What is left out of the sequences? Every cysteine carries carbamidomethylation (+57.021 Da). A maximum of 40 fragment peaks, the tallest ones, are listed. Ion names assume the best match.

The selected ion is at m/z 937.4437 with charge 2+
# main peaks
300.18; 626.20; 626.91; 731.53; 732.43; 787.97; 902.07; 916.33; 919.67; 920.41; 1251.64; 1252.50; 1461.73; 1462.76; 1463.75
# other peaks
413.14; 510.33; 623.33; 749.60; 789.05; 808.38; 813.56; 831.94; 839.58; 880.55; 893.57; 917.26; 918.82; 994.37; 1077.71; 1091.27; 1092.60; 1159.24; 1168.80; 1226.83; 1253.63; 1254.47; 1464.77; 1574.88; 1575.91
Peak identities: 994.37: y9, 1251.64: y11, 626.20: y11++, 1461.73: y13, 731.53: y13++, 1574.88: y14, 787.97: y14++, 300.18: b2, 413.14: b3, 510.33: b4, 623.33: b5, 880.55: b7, 1252.50: y11 isotope, 1462.76: y13 isotope, 1575.91: y14 isotope
Proposed peptides:
  LWIPLPCSCDDVDGVK (probable)
Modifications: only the fixed ones
Calculated mass: 1872.8750 Da
Precursor mass error: -1.2 ppm
Share of listed intensity explained: 62%
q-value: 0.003
Stretches of unproven order: L1-W2, P6-C7, S8-K16

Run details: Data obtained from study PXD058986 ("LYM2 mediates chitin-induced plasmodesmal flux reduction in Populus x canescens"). This sample is of Populus tremula x Populus alba origin. Experimental condition: strain: INRA 717-1B4; material: leaf; extract: chitin bead affinity pull-down, SDS-PAGE gel slice in-gel tryptic digest. Digest: trypsin. Instrument | LTQ Orbitrap Velos. The fragment scans are low resolution (about ±0.5 m/z).